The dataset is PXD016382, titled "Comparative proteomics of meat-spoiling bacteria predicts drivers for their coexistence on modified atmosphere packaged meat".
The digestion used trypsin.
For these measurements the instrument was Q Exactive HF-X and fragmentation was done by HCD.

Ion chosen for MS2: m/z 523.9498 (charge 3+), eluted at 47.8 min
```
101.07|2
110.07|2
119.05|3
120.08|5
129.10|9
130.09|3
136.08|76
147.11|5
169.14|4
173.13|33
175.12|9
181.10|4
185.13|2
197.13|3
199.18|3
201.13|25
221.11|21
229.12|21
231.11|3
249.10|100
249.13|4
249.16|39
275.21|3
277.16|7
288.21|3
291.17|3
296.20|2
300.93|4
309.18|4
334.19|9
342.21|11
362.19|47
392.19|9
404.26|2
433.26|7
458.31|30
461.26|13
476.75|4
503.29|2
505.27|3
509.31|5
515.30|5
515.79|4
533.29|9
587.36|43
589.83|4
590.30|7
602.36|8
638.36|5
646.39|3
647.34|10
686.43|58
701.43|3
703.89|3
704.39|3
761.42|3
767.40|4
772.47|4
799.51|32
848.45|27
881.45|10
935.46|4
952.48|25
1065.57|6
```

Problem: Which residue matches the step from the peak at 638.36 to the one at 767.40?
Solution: The residue matching the gap of 129.04 is glutamate (E), residue mass 129.04.

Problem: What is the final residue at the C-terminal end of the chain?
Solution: Lysine (K)

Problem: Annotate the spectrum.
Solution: 147.11 -> y1+ +K; 275.21 -> y2+ +K; 509.31 -> y4+ +SF; 638.36 -> y5+ +E; 767.40 -> y6+ +E; 881.45 -> y7+ +N; 952.48 -> y8+ +A; 476.75 -> y8++; 1065.57 -> y9+ +I; 533.29 -> y9++; 589.83 -> y10++ +L; 647.34 -> y11++ +D; 703.89 -> y12++ +L; 277.16 -> b2+ +YL; 392.19 -> b3+ +D; 505.27 -> b4+ +L; 129.10 -> y1-H2O+; 130.09 -> y1-NH3+; 935.46 -> y8-NH3+; 249.16 -> a2+; 342.21 -> int LDL; 120.08 -> imm F; 136.08 -> imm Y; 704.39 -> y12++ isotope

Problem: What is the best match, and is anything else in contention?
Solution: YLDLIANEESFKK
Confidence: 99%

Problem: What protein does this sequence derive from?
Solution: Lysine--tRNA ligase (lysS, A0AB35G1K0, Leuconostoc gelidum), residues 163 to 175 (other genes whose proteins hold it: 1).

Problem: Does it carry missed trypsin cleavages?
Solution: 1, on the C-terminal side of K12.

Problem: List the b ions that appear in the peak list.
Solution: b2, b3 and b4.